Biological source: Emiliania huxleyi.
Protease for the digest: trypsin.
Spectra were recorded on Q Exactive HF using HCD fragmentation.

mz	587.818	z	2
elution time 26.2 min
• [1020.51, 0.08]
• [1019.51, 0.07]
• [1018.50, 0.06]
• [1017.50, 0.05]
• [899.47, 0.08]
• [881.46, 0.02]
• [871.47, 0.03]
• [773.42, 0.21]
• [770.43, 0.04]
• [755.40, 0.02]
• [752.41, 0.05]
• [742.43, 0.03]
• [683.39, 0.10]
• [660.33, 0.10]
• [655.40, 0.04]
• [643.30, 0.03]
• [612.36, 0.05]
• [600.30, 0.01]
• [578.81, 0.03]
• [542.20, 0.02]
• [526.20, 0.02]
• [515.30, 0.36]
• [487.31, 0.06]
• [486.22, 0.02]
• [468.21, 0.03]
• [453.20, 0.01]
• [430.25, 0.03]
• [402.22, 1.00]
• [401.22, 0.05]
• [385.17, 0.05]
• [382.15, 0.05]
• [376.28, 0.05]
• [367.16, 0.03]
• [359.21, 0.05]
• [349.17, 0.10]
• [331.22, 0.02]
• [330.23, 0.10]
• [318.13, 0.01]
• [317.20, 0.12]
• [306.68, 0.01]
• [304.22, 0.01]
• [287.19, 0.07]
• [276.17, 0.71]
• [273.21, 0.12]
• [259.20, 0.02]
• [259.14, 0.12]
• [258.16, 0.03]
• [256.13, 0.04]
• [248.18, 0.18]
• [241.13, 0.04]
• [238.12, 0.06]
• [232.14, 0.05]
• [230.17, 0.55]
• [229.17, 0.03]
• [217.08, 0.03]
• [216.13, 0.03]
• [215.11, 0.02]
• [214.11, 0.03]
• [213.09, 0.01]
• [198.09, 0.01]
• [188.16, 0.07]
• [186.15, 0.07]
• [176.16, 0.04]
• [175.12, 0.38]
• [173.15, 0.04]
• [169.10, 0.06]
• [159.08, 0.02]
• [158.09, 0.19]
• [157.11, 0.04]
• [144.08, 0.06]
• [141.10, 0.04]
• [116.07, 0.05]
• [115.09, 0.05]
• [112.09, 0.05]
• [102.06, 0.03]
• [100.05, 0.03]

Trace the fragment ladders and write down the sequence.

The precursor has m/z 587.818 and charge 2+, which gives a neutral mass of 1173.621 Da.

Here is the y series, read from the C-terminus and starting from water plus a proton (19.018):
y1 175.12: +156.10 = R
y2 276.17: +101.05 = T
y? 660.33: +384.16 = an unassigned stretch
y? 773.42: +113.09 = L/I
MH+ - last y ion: 401.21 = maybe D + G, after taking off the terminal +229.16; order not shown

The b series goes from the N-terminus, and its starting value is a proton (1.007):
b1 287.19: +286.18 = G with the terminal +229.16
b2 402.22: +115.03 = D
b3 515.30: +113.08 = L/I
b4 612.36: +97.06 = P
b5 683.39: +71.03 = A
b6 770.43: +87.04 = S
b7 899.47: +129.04 = E
From the last b ion up to MH+ less water: 257.15 = maybe R + T; order not shown

The spectrum is assigned to [TMT6plex]-GDIPASETR, calculated mass 1173.619 Da. These steps cannot tell L from I.

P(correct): 0.99
Marked peaks: {"102.06": "imm. E", "112.09": "imm. R-NH3", "141.10": "PA-CO internal", "157.11": "y1-H2O", "158.09": "y1-NH3", "159.08": "AS internal", "169.10": "PA internal", "175.12": "y1", "217.08": "SE internal", "230.17": "intact tag", "238.12": "PAS-H2O internal", "256.13": "PAS internal", "258.16": "y2-H2O", "259.14": "y2-NH3", "259.20": "a1", "276.17": "y2", "287.19": "b1", "318.13": "SET internal", "385.17": "PASE internal", "402.22": "b2", "486.22": "PASET internal", "487.31": "a3", "515.30": "b3", "578.81": "precursor-H2O^2", "612.36": "b4", "643.30": "y6-NH3", "655.40": "a5", "660.33": "y6", "683.39": "b5", "742.43": "a6", "752.41": "b6-H2O", "755.40": "y7-H2O", "770.43": "b6", "773.42": "y7", "871.47": "a7", "881.46": "b7-H2O", "899.47": "b7"}